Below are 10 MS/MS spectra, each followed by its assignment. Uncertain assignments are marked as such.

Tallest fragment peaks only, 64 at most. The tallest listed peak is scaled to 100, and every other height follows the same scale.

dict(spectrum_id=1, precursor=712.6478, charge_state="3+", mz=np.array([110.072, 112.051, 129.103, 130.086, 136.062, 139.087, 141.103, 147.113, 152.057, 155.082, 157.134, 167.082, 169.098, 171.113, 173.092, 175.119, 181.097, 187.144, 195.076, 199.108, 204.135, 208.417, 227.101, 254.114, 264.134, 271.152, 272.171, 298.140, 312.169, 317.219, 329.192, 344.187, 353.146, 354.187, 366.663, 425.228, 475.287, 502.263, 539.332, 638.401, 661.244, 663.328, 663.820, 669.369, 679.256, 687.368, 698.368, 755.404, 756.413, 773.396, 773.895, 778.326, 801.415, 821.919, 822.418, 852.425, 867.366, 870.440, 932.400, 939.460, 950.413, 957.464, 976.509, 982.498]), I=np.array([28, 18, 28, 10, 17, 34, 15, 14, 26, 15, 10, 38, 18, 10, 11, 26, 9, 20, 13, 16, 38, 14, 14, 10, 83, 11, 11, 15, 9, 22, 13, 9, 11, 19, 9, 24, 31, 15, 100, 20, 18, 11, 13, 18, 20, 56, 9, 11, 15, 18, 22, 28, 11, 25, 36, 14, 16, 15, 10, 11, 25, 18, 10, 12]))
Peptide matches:
1. RNT(ph)ASSVATLS(ph)SNPDGTLGK [0.70]
2. RNTAS(ph)SVATLS(ph)SNPDGTLGK [0.10]
3. RNT(ph)ASSVAT(ph)LSSNPDGTLGK [0.05]
4. something else [0.15]
Measured neutral mass: 2134.922 Da
Peak labels (best match): 129.103 (y1-H2O) | 130.086 (y1-NH3) | 147.113 (y1) | 204.135 (y2) | 271.152 (b2) | 317.219 (y3) | 344.187 (y7²⁺) | 354.187 (b3-H3PO4) | 425.228 (b4-H3PO4) | 475.287 (y5) | 679.256 (b6-H2O) | 687.368 (y7) | 698.368 (b7-H3PO4) | 778.326 (b7-H2O) | 801.415 (y8) | 867.366 (b8) | 870.440 (b9-H3PO4) | 950.413 (b9-H2O) | 957.464 (y10-H3PO4)

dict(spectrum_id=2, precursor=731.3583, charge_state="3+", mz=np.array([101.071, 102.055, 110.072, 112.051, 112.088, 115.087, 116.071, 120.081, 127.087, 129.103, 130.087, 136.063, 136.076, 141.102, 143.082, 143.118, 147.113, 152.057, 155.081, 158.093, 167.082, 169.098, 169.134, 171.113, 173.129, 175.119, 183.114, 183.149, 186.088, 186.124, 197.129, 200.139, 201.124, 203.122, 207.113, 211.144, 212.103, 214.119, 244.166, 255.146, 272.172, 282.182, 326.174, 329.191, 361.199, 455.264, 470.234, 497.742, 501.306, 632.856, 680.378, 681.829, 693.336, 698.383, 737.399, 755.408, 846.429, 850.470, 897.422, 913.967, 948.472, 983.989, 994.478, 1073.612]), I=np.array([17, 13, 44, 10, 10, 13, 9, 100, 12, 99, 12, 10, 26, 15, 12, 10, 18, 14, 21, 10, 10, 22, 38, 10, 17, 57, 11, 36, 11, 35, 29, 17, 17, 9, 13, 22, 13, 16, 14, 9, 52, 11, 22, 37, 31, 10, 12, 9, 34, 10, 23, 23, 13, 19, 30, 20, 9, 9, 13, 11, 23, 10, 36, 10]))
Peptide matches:
1. NVGTFDLTAPVELGPLES(ph)PR [0.65]
2. NVGTFDLT(ph)APVELGPLESPR [0.15]
3. NVGT(ph)FDLTAPVELGPLESPR [0.05]
Measured neutral mass: 2191.053 Da
Peak labels (best match): 102.055 (immonium E) | 112.088 (immonium R-NH3) | 120.081 (immonium F) | 158.093 (y1-NH3) | 175.119 (y1) | 186.124 (a2) | 214.119 (b2) | 255.146 (y2-NH3) | 272.172 (y2) | 470.234 (y4-H3PO4) | 680.378 (y6-H3PO4) | 737.399 (y7-H3PO4) | 850.470 (y8-H3PO4) | 948.472 (y8)

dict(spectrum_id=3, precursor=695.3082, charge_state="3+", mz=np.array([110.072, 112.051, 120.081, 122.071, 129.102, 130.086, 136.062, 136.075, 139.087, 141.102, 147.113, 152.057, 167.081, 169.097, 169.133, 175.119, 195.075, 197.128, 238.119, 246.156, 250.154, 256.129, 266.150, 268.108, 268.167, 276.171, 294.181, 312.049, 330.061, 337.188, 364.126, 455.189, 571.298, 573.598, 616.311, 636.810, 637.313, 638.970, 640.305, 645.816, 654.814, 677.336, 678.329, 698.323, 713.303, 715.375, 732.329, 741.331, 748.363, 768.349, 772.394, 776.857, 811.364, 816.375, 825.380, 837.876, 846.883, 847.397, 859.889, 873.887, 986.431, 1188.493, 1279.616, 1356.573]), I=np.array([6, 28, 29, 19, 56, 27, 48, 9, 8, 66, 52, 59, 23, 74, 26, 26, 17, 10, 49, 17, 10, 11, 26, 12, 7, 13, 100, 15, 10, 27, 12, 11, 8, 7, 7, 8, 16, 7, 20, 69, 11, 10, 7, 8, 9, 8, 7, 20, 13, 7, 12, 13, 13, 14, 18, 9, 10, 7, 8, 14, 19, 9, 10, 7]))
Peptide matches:
1. APVS(ph)PASDGGSSSRPGAGGDFK [0.90]
PTMs: phosphorylation on S4 | Chemical formula: C83H131N26O35P | Matched intensity: 55% | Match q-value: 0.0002 | Measured neutral mass: 2082.903 Da
Peak labels: 120.081 (immonium F) | 129.102 (y1-H2O) | 130.086 (y1-NH3) | 141.102 (a2) | 147.113 (y1) | 169.097 (b2) | 169.133 (internal PV-CO) | 197.128 (internal PV) | 238.119 (internal PAS-H2O) | 250.154 (b3-H2O) | 256.129 (internal PAS) | 268.167 (b3) | 276.171 (y2-H2O) | 294.181 (y2) | 337.188 (b4-H3PO4) | 364.126 (internal PVS(ph)) | 455.189 (internal PGAGGD) | 640.305 (y14²⁺) | 732.329 (y16-H2O²⁺) | 741.331 (y16²⁺) | 748.363 (y8) | 768.349 (y17-NH3²⁺) | 776.857 (y17²⁺) | 816.375 (y18-H2O²⁺) | 825.380 (y18²⁺) | 846.883 (b20-H3PO4²⁺) | 859.889 (y19-H3PO4²⁺) | 1279.616 (y14)

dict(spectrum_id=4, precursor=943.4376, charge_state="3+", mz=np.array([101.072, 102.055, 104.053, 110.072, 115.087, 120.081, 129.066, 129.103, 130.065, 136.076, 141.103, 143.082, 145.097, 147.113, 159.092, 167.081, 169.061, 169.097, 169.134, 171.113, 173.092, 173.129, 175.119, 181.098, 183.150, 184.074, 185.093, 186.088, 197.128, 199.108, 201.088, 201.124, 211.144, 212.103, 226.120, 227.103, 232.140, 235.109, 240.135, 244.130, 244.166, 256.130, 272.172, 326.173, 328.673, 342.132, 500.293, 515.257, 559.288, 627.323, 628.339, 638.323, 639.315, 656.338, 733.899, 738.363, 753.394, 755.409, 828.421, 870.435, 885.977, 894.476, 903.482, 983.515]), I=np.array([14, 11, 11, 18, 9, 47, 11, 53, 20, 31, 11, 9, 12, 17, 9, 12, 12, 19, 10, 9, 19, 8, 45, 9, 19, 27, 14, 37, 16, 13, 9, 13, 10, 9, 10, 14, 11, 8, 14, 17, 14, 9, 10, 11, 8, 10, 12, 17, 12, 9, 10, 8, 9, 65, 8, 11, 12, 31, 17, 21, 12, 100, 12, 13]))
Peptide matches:
1. GQMGEAYNGITKDWT(ph)IIDVPPGTER [0.40]
2. GQMGEAY(ph)NGITKDWTIIDVPPGTER [0.25]
3. GQMGEAYNGIT(ph)KDWTIIDVPPGTER [0.25]
Measured neutral mass: 2827.291 Da
Peak labels (best match): 101.072 (immonium Q) | 102.055 (immonium E) | 104.053 (immonium M) | 136.076 (immonium Y) | 159.092 (immonium W) | 169.061 (b2-NH3) | 175.119 (y1) | 186.088 (b2) | 256.130 (internal PGT) | 328.673 (y6²⁺) | 559.288 (y5) | 638.323 (y6-H2O) | 639.315 (y11²⁺) | 656.338 (y6) | 755.409 (y7) | 870.435 (y8) | 983.515 (y9)

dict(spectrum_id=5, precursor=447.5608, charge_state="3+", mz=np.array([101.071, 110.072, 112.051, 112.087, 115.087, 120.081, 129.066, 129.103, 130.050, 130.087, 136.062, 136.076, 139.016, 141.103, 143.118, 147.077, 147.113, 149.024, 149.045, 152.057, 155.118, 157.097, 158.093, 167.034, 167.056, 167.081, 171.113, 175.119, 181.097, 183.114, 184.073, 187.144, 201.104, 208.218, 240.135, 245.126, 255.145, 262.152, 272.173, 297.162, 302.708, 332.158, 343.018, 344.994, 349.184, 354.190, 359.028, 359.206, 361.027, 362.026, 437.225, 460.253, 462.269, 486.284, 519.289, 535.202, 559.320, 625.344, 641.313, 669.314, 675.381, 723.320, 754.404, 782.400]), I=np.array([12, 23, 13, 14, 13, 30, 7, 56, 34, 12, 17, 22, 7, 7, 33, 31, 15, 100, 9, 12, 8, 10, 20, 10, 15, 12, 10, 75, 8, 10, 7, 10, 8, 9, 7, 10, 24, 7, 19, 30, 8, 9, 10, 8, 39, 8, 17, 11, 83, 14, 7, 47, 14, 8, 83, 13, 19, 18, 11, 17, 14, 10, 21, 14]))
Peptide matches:
1. GRS(ph)ATLGVGISSR [0.90]
2. GRSAT(ph)LGVGISSR [0.10]
PTMs: phosphorylation on S3 | Chemical formula: C51H94N19O21P | Matched intensity: 26% | Measured neutral mass: 1339.661 Da
Peak labels (best match): 112.087 (immonium R-NH3) | 158.093 (y1-NH3) | 175.119 (y1) | 245.126 (y2-NH3) | 262.152 (y2) | 332.158 (y3-NH3) | 349.184 (y3) | 354.190 (b4-H3PO4) | 462.269 (y4) | 519.289 (y5) | 535.202 (b5-H2O) | 625.344 (b7-H3PO4) | 675.381 (y7) | 723.320 (b7)

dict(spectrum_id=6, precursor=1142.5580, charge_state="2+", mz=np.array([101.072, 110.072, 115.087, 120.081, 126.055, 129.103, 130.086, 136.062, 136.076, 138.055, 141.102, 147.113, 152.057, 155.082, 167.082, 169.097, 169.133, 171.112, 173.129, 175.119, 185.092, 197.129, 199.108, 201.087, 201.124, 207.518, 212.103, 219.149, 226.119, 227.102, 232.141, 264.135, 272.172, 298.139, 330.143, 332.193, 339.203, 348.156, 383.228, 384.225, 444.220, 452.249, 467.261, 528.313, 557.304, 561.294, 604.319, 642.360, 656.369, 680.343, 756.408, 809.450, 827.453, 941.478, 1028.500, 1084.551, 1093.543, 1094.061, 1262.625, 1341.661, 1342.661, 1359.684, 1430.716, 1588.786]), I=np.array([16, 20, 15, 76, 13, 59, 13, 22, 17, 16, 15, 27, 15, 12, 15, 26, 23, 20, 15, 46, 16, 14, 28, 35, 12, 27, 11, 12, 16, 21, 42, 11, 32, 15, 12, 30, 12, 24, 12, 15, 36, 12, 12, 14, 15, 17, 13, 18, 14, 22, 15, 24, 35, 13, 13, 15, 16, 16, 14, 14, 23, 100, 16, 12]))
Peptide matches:
1. KSS(ph)VTISAAPPSHNANGGPVGGAK [0.45]
2. KS(ph)SVTISAAPPSHNANGGPVGGAK [0.40]
3. KSSVT(ph)ISAAPPSHNANGGPVGGAK [0.15]
Measured neutral mass: 2283.101 Da
Peak labels (best match): 110.072 (immonium H) | 129.103 (y1-H2O) | 130.086 (y1-NH3) | 147.113 (y1) | 199.108 (b2-NH3) | 201.124 (y2-NH3) | 212.103 (internal GGP) | 332.193 (y4) | 384.225 (b4-H3PO4) | 528.313 (y6) | 642.360 (y8) | 680.343 (y15²⁺) | 756.408 (y9) | 941.478 (y11) | 1262.625 (y14) | 1341.661 (y15-H2O) | 1342.661 (y15-NH3) | 1359.684 (y15) | 1430.716 (y16) | 1588.786 (y18)

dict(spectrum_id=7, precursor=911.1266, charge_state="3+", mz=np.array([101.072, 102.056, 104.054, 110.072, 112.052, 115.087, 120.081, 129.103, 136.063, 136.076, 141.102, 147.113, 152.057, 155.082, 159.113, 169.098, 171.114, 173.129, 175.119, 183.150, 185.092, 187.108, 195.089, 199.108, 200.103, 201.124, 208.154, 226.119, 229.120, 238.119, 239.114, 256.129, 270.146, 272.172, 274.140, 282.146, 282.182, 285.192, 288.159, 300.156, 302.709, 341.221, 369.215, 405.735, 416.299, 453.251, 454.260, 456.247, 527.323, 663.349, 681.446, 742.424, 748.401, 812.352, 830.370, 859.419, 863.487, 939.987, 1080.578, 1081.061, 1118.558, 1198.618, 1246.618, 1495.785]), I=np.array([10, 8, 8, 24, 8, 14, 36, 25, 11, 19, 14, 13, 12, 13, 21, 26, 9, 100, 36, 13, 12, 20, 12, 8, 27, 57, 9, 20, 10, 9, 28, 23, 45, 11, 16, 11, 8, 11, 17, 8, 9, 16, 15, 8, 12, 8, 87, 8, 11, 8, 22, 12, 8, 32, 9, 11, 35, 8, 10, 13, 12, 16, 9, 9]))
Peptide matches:
1. SISVSPALSGLGS(ph)PSLGPTSNGPGDRLK [0.75]
2. SISVSPALS(ph)GLGSPSLGPTSNGPGDRLK [0.15]
Measured neutral mass: 2730.358 Da
Peak labels (best match): 129.103 (y1-H2O) | 147.113 (y1) | 173.129 (a2) | 201.124 (b2) | 238.119 (internal SPA-H2O) | 256.129 (internal SPA) | 270.146 (b3-H2O) | 274.140 (internal SVS) | 282.182 (internal PAL) | 288.159 (b3) | 369.215 (b4-H2O) | 416.299 (y3) | 456.247 (b5-H2O) | 742.424 (y7) | 748.401 (y15²⁺) | 939.987 (y20-H3PO4²⁺) | 1080.578 (y23-H3PO4²⁺) | 1198.618 (y12) | 1495.785 (y15)

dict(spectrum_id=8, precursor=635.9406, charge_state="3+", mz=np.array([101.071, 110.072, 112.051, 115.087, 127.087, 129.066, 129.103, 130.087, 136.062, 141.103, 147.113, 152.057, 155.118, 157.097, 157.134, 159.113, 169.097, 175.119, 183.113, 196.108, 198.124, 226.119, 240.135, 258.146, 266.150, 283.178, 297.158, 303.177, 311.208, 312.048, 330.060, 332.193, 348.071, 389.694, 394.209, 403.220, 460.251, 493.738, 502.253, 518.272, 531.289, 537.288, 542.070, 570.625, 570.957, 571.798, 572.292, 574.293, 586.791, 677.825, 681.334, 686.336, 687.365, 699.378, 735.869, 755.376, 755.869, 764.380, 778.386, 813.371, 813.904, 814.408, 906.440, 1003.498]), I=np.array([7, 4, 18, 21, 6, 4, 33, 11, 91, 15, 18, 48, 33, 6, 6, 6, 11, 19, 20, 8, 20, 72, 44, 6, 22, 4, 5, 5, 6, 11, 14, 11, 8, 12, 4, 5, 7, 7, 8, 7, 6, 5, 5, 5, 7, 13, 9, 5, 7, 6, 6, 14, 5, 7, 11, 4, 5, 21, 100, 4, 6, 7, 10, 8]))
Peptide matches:
1. T(ph)VGVNDS(ph)RTELNGAGQK [0.85]
2. T(ph)VGVNDSRT(ph)ELNGAGQK [0.10]
PTMs: phosphorylation on T1 and phosphorylation on S7 | Chemical formula: C70H122N24O34P2 | Matched intensity: 25% | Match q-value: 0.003 | Measured neutral mass: 1904.800 Da
Peak labels (best match): 101.071 (immonium Q) | 129.103 (y1-H2O) | 130.087 (y1-NH3) | 147.113 (y1) | 183.113 (b2-H3PO4) | 240.135 (b3-H3PO4) | 258.146 (y2-NH3) | 332.193 (y3) | 460.251 (y5) | 537.288 (y10²⁺) | 571.798 (y11-H3PO4²⁺) | 574.293 (y6) | 686.336 (y13-H3PO4²⁺) | 735.869 (y14-H3PO4²⁺) | 764.380 (y15-H3PO4²⁺) | 813.371 (y15²⁺)

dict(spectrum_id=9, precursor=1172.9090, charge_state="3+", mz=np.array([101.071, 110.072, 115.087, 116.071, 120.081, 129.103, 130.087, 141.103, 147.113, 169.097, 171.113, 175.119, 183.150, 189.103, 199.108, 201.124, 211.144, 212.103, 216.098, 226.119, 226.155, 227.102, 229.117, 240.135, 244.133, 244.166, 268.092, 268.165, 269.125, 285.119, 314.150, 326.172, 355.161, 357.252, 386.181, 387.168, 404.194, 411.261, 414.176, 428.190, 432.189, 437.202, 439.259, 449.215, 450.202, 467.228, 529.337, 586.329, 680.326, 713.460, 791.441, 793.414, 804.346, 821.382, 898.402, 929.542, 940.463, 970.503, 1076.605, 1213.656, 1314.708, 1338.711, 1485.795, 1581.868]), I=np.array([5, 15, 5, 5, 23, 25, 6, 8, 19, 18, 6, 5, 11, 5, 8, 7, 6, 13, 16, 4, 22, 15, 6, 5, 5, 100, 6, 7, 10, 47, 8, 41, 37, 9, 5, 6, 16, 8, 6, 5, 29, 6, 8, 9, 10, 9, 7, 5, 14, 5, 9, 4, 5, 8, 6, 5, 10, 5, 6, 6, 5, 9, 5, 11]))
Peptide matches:
1. TNSFPNGPT(ph)PEQPIDIFPAVTHFTDAITALPK [0.80]
2. TNS(ph)FPNGPTPEQPIDIFPAVTHFTDAITALPK [0.05]
Measured neutral mass: 3515.705 Da
Peak labels (best match): 101.071 (immonium Q) | 110.072 (immonium H) | 120.081 (immonium F) | 129.103 (y1-H2O) | 130.087 (y1-NH3) | 141.103 (internal PA-CO) | 147.113 (y1) | 169.097 (internal PA) | 171.113 (internal AV) | 183.150 (internal PI-CO) | 199.108 (internal PE-CO) | 201.124 (internal VT) | 211.144 (internal PI) | 212.103 (internal PN) | 216.098 (b2) | 226.119 (internal QP) | 226.155 (y2-H2O) | 227.102 (internal PE) | 244.166 (y2) | 268.165 (internal PAV) | 269.125 (internal PNG) | 285.119 (b3-H2O) | 326.172 (internal PID) | 355.161 (internal PEQ) | 357.252 (y3) | 386.181 (internal THF) | 411.261 (y4-NH3) | 432.189 (b4-H2O) | 439.259 (internal PIDI) | 450.202 (b4) | 529.337 (y5) | 586.329 (internal PIDIF) | 680.326 (internal PEQPID) | 713.460 (y7) | 791.441 (y15²⁺) | 898.402 (b9-H3PO4) | 929.542 (y9) | 970.503 (y18-NH3²⁺) | 1076.605 (y10) | 1213.656 (y11) | 1314.708 (y12) | 1581.868 (y15)

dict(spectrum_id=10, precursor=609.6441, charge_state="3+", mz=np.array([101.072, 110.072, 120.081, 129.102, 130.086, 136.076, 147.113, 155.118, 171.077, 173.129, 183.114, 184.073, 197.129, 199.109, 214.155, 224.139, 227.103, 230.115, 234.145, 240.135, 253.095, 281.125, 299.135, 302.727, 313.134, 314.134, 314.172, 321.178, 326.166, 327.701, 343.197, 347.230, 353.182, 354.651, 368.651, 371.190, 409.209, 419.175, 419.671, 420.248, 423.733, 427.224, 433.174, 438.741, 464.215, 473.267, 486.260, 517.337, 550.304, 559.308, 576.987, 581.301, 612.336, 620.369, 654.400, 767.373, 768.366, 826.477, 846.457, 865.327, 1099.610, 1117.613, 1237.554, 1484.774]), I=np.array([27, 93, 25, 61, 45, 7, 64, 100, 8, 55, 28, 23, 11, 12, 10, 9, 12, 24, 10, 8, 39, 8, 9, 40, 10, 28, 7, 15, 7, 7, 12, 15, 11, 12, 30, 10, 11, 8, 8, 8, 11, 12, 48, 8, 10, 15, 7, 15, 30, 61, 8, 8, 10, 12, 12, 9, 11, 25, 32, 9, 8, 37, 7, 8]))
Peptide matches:
1. S(ph)ISTQLPGHTAHGLSLK [0.85]
2. SIS(ph)TQLPGHTAHGLSLK [0.10]
PTMs: phosphorylation on S1 | Chemical formula: C76H128N23O27P | Matched intensity: 46% | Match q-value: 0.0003 | Measured neutral mass: 1825.910 Da
Peak labels (best match): 101.072 (immonium Q) | 110.072 (immonium H) | 129.102 (y1-H2O) | 130.086 (y1-NH3) | 147.113 (y1) | 183.114 (b2-H3PO4) | 253.095 (a2) | 327.701 (y6²⁺) | 343.197 (internal TQL) | 347.230 (y3) | 371.190 (b4-H3PO4) | 473.267 (y9-H2O²⁺) | 517.337 (y5) | 550.304 (y11-H2O²⁺) | 559.308 (y11²⁺) | 576.987 (prec-H3PO4³⁺) | 612.336 (b6-H3PO4) | 654.400 (y6) | 826.477 (y8) | 1099.610 (y11-H2O) | 1117.613 (y11)

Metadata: The biological source of the sample is Neurospora crassa. For digestion, trypsin was used. Spectra were acquired on Q Exactive.